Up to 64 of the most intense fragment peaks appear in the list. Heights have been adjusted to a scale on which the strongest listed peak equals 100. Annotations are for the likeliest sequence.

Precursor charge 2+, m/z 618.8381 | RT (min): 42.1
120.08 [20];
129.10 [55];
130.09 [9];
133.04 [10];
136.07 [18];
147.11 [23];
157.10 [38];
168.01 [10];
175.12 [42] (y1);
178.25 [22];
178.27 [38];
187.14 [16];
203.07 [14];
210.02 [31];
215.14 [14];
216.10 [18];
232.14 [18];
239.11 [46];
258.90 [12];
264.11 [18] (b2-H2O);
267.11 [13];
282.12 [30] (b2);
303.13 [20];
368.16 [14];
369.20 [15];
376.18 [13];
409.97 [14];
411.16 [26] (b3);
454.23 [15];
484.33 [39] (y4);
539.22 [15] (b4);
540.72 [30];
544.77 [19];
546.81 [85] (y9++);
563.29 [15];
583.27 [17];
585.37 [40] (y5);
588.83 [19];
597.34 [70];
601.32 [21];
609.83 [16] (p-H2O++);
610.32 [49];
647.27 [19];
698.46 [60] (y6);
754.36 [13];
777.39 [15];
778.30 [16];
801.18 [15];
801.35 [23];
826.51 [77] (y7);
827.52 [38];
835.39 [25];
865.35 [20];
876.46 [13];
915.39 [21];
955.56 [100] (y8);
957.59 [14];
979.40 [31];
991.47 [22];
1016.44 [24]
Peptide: (carb)-THEQLTPLVR [fairly high, 90%]
Mods: carbamylation on the N-terminus
Mass error: -0.5 ppm
Share of listed intensity explained: 34%
Backbone bonds with an ion: 7 of 9

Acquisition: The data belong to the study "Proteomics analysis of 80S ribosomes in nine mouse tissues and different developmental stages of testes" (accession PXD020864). The biological source of the sample is Mus musculus. Conditions of this sample: material: liver; time: adult; extract: 80S ribosome (monosome) proteins. Digested with trypsin. The peptide ions were fragmented by HCD; the mass spectrometer was Orbitrap Fusion Lumos.